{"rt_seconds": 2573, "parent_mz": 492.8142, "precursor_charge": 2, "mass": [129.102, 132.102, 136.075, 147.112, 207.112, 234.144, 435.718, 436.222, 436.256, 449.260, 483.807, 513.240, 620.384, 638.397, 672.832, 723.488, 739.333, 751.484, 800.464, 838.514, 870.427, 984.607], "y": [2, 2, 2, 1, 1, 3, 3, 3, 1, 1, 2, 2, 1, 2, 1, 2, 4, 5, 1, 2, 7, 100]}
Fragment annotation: y1 +K 147.112, y2 +S 234.144, b6 638.397, b7 +L 751.484, b8 +S 838.514, y1-H2O 129.102, b6-H2O 620.384, a7 723.488, precursor-H2O++ 483.807
Leading candidate: RLPLGTLSK (0.90)
Modified residues: none; Chemical formula: C44H81N13O12; Monoisotopic mass: 983.6128 Da; Matched intensity: 13%; Backbone bonds with an ion: 3 of 8; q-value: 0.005; Protein match: mRNA cap guanine-N(7) methyltransferase (RNMT, O43148); Residues: 450-458; Organism: Homo sapiens; Measured neutral mass: 983.614 Da

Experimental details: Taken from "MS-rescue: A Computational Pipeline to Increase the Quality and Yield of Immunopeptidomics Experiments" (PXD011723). Species sampled: Homo sapiens. Recorded for this sample: strain: Jurkat; material: cells; health: T-cell acute lymphoblastic leukemia; treatment: lysis with sodium deoxycholate; dose: 0.25% (w/v); extract: HLA class I immunoprecipitation (W6/32); fraction: pooled even fractions. No protease step here; the peptides were measured undigested. Run on Orbitrap Fusion Lumos.